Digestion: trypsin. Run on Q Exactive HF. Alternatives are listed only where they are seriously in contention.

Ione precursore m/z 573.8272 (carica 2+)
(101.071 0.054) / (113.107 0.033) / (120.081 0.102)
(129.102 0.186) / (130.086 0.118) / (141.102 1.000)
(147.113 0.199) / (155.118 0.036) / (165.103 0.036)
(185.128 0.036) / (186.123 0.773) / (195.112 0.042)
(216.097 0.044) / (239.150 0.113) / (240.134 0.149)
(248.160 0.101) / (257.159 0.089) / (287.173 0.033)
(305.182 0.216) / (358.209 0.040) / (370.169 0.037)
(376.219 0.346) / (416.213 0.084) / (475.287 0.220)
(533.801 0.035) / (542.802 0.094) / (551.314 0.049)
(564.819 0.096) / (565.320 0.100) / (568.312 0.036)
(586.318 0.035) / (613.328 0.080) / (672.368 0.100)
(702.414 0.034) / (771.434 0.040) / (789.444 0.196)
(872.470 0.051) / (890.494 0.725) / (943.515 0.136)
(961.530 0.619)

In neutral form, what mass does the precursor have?
Computed: 1145.640 Da. Method: (m/z − 1.00728) × 2.

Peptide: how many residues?
11 residues in total.

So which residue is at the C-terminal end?
K (lysine).

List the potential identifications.
[Carbamidomethyl]-KATSQVVAGTK
Assignment confidence: good, 90%

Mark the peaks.
101.07 [imm Q], 129.10 [y1-H2O], 130.09 [y1-NH3], 147.11 [y1], 186.12 [b1], 216.10 [SQ internal], 239.15 [b2-H2O], 240.13 [b2-NH3], 248.16 [y2], 257.16 [b2], 287.17 [y3-H2O], 305.18 [y3], 358.21 [b3], 376.22 [y4], 416.21 [TSQV internal], 475.29 [y5], 564.82 [p-H2O^2+], 565.32 [p-H2O^2+ isotope], 672.37 [b6], 702.41 [y7], 771.43 [b7], 789.44 [y8], 890.49 [y9], 943.52 [y10-H2O], 961.53 [y10]